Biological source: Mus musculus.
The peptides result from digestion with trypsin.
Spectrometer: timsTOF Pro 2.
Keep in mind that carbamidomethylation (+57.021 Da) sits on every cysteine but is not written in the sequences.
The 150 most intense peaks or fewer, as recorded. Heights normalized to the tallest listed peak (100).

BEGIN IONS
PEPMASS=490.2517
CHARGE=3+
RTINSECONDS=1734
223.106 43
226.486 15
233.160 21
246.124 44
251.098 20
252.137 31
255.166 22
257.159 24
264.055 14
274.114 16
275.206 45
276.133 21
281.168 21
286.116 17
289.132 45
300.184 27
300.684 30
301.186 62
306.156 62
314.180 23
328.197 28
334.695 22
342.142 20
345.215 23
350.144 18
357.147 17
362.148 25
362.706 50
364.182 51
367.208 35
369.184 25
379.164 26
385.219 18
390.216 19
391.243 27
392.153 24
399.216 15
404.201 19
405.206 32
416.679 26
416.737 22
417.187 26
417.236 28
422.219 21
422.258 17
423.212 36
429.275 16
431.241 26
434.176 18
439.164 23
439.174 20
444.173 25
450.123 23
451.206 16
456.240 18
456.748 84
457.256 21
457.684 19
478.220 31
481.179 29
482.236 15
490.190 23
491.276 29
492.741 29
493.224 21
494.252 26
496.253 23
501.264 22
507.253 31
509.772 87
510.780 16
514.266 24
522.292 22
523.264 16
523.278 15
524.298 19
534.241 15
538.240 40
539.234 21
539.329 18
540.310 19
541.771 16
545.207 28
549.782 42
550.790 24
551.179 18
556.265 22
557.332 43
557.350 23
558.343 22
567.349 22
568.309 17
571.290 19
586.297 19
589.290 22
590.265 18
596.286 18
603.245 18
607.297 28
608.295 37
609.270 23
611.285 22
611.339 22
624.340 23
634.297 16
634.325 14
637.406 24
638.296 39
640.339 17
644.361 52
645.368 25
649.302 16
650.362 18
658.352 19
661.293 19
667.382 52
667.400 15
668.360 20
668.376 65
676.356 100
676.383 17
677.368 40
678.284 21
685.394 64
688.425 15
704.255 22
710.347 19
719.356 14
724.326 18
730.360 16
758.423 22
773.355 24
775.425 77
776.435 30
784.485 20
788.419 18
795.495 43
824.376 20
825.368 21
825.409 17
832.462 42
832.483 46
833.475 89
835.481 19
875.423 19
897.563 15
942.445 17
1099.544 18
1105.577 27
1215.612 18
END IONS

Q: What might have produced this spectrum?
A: SYLSWFQQKPGK - 99%

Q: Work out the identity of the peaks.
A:
y3	301.186
y4	429.275
y5	557.332
y6	685.394
y7	832.462
y7 2+	416.737
y8 2+	509.772
y9	1105.577
b2	251.098
b3	364.182
y5-NH3	540.310
y6-NH3	668.376
y6-NH3 2+	334.695
y8-NH3 2+	501.264
a2	223.106

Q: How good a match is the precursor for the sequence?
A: We calculate m/z 490.2576, so the error is -12.1 ppm.